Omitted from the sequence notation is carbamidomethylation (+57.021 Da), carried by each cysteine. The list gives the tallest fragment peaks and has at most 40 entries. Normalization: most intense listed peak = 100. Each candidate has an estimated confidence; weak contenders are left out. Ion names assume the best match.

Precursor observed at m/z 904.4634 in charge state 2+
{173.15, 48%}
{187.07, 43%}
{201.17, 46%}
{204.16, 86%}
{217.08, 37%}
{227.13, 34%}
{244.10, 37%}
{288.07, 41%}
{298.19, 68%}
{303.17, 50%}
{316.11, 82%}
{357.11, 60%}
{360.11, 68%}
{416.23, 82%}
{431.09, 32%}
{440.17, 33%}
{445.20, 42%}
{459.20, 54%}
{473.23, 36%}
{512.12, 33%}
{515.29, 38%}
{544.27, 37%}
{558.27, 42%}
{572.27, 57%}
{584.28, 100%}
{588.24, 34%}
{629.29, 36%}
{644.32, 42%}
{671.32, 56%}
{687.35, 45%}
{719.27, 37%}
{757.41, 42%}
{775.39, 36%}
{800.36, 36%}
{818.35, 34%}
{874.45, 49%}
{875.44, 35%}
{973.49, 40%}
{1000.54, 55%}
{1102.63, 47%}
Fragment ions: 204.16: y2 +GK, 303.17: y3 +V, 416.23: y4 +L, 515.29: y5 +V, 775.39: y7 +EM, 874.45: y8 +V, 973.49: y9 +V, 1102.63: y10 +E, 201.17: b2 +VT, 316.11: b3 +D, 173.15: a2, 288.07: a3
Ranking:
- VTDASTMEVVEMVLVGK | very high
Modifications: none
Molecular formula: C77H134N18O27S2
Share of listed intensity explained: 34%
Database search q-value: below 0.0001
Species: Trichodesmium erythraeum
Order taken from the database: V1-T2, A4-M7, E11-M12, G16-K17

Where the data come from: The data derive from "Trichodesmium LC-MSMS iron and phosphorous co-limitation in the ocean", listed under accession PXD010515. The origin of the sample is Trichodesmium erythraeum IMS101. Experimental condition: strain: IMS101. Enzyme used for proteolysis: trypsin. Instrument: Orbitrap Fusion. Fragment masses are of low resolution, good to about 0.5 m/z.